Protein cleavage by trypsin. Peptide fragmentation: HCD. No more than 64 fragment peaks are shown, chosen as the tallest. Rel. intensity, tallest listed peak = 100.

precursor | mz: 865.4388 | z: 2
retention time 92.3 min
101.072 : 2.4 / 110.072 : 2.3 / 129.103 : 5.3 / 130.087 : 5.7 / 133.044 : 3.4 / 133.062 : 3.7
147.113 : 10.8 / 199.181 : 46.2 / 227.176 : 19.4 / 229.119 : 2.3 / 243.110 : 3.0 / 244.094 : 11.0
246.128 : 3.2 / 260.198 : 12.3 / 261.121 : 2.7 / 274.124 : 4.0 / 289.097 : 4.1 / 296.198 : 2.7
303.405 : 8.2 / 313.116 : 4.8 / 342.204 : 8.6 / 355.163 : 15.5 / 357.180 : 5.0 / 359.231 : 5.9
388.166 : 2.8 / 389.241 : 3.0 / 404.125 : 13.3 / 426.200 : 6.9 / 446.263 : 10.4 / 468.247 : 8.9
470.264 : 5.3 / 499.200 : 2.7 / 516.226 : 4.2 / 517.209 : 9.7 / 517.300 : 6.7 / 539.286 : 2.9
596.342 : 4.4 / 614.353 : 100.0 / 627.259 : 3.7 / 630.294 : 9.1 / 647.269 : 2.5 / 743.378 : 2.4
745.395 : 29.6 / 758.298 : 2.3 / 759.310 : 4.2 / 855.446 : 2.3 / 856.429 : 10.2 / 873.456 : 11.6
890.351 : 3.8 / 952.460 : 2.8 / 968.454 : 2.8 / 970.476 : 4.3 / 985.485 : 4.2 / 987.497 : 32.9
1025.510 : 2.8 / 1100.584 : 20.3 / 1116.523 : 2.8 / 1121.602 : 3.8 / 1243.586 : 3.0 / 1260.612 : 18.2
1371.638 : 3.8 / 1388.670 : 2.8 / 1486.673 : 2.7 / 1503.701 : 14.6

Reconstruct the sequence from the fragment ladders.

The precursor is at m/z 865.4388, its charge is 2+, and its neutral mass is 1728.863 Da.

Series: y; read from: C-terminus; start: water plus a proton (19.018):
y1 147.113: +128.095 = K
y2 260.198: +113.085 = L/I
y3 389.241: +129.043 = E
y4 446.263: +57.022 = G
y5 517.300: +71.037 = A
y6 614.353: +97.053 = P
y7 745.395: +131.042 = M
y8 873.456: +128.061 = Q
y9 987.497: +114.041 = N
y10 1100.584: +113.087 = L/I
y11 1260.612: +160.028 = C(+57.02)
y12 1388.670: +128.058 = Q
y13 1503.701: +115.031 = D
From the last y ion up to MH+: 226.17 = a mass that would fit L/I + L/I

b series | from N-terminus | start H+ (1.007):
b2 227.176: +226.169 = a mass that would fit L/I + L/I
b3 342.204: +115.028 = D
b4 470.264: +128.060 = Q
b5 630.294: +160.030 = C(+57.02)
b6 743.378: +113.084 = L/I
b8 985.485: +242.107 = perhaps E + L/I, or N + Q (order unknown)
b9 1116.523: +131.038 = M

These singly charged ions give only part of the sequence: [226.169 Da]DQC[Carbamidomethyl]LNQMPAGELK. Read L as L or I.

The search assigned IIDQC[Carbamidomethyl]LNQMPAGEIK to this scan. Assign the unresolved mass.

- II: calculated 226.168, observed 226.169
The peptide's calculated mass is 1728.854 Da.

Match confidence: 99%
Peak identities: 147.113 is y1+, 260.198 is y2+, 389.241 is y3+, 446.263 is y4+, 517.300 is y5+, 614.353 is y6+, 745.395 is y7+, 873.456 is y8+, 987.497 is y9+, 1100.584 is y10+, 1260.612 is y11+, 1388.670 is y12+, 1503.701 is y13+, 227.176 is b2+, 342.204 is b3+, 470.264 is b4+, 630.294 is b5+, 743.378 is b6+, 985.485 is b8+, 1116.523 is b9+, 129.103 is y1-H2O+, 130.087 is y1-NH3+, 596.342 is y6-H2O+, 855.446 is y8-H2O+, 970.476 is y9-NH3+, 1243.586 is y11-NH3+, 1371.638 is y12-NH3+, 1486.673 is y13-NH3+, 968.454 is b8-NH3+, 199.181 is a2+, 856.429 is precursor-H2O++, 229.119 is ID internal, 243.110 is NQ internal, 244.094 is DQ internal, 246.128 is C[Carbamidomethyl]L-CO internal, 274.124 is C[Carbamidomethyl]L internal, 289.097 is QC[Carbamidomethyl] internal, 355.163 is PAGE internal, 357.180 is IDQ internal, 388.166 is C[Carbamidomethyl]LN internal, 404.125 is DQC[Carbamidomethyl] internal, 468.247 is PAGEI internal, 516.226 is QC[Carbamidomethyl]LN internal, 517.209 is IDQC[Carbamidomethyl] internal, 101.072 is Q immonium, 133.044 is C(cam) immonium